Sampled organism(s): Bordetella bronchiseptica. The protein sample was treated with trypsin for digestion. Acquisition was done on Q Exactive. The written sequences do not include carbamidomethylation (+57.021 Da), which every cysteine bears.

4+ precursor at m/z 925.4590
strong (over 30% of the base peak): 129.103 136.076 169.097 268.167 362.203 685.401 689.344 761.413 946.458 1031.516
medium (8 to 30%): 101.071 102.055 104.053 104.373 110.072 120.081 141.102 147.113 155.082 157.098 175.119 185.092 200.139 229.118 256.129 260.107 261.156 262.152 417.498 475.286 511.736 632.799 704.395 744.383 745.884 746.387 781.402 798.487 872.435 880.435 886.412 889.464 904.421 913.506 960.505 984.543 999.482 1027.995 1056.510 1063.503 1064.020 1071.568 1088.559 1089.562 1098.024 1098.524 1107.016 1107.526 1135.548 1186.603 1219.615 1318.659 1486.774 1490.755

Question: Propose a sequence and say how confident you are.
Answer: EDVRQEQHIELIASENYASPAVMQAQGTQLTNK - firm, 99%

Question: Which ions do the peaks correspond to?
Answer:
ion	m/z
Y immonium	136.076
y1-H2O	129.103
y7	761.413
internal PA	169.097
b16++	946.458
b11++	689.344
y3	362.203
internal PAV	268.167
y11	1219.615
y9	960.505
y8	889.464
b12++ M+1	746.387
y2	261.156
Q immonium	101.071
b10++	632.799
b19-NH3++	1098.524
internal ASP	256.129
b19++ M+1	1107.526
y10 M+1	1089.562
internal SP-CO	157.098
b13++	781.402
H immonium	110.072
b12++	745.884
internal SP	185.092
y14	1486.774
y1	147.113
b8++	511.736
internal PA-CO	141.102
y12	1318.659
y10	1088.559
b18++	1063.503
b9	1135.548
y8-NH3	872.435
b12	1490.755
y7-NH3	744.383
M immonium	104.053
b17++	1027.995
y4	475.286
b15-H2O++	880.435
internal MQ	260.107
a1	102.055
b19++	1107.016
y6	704.395
b19-H2O++	1098.024

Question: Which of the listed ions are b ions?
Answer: b8, b9, b10, b11, b12, b13, b16, b17, b18 and b19.

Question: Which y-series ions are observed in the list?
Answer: y1, y2, y3, y4, y6, y7, y8, y9, y10, y11, y12 and y14.

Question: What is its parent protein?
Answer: Serine hydroxymethyltransferase 2 (glyA2, Q7WFD2), residues 22 to 54.